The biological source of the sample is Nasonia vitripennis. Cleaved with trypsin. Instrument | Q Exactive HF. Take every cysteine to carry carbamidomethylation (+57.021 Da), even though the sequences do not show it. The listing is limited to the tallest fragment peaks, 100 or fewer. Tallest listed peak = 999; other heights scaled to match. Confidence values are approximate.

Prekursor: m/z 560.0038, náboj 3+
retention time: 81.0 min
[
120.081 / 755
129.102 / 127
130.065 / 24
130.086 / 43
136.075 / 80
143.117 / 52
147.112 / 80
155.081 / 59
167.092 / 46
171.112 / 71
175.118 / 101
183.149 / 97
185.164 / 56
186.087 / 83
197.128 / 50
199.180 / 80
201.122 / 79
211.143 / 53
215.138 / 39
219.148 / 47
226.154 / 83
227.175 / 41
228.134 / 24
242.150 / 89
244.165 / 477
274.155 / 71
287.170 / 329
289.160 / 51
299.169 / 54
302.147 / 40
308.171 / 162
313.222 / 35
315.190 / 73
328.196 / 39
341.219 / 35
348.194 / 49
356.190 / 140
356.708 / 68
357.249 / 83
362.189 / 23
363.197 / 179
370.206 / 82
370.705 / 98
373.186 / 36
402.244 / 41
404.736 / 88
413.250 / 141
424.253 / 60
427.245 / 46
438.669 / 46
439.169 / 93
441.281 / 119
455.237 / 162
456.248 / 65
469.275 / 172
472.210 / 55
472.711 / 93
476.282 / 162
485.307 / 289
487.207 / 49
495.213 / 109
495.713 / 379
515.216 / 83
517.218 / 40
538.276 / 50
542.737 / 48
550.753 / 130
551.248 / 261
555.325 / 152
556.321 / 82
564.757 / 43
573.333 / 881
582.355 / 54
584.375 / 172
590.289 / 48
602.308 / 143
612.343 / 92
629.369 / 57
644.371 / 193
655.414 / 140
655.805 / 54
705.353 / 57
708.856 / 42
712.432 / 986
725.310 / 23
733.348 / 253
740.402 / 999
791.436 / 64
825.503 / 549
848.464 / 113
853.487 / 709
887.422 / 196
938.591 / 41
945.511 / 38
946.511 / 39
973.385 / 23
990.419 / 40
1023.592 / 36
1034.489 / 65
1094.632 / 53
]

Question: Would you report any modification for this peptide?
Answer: No reportable modification.

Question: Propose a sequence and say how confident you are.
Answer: ADRLVGQILGAVGALPK (confidence 99%)

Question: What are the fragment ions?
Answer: y1 at 147.112; y2 at 244.165; y3 at 357.249; y5 at 485.307; y6 at 584.375; y7 at 655.414; y8 at 712.432; b5 at 555.325; b6 at 612.343; b7 at 740.402; b7(2+) at 370.705; b8 at 853.487; b8(2+) at 427.245; b10 at 1023.592; b11 at 1094.632; y1-18 at 129.102; y1-17 at 130.086; y2-18 at 226.154; b7-17(2+) at 362.189; int GAV at 228.134; int LGA at 242.150; int GQI at 299.169; int LGAV at 341.219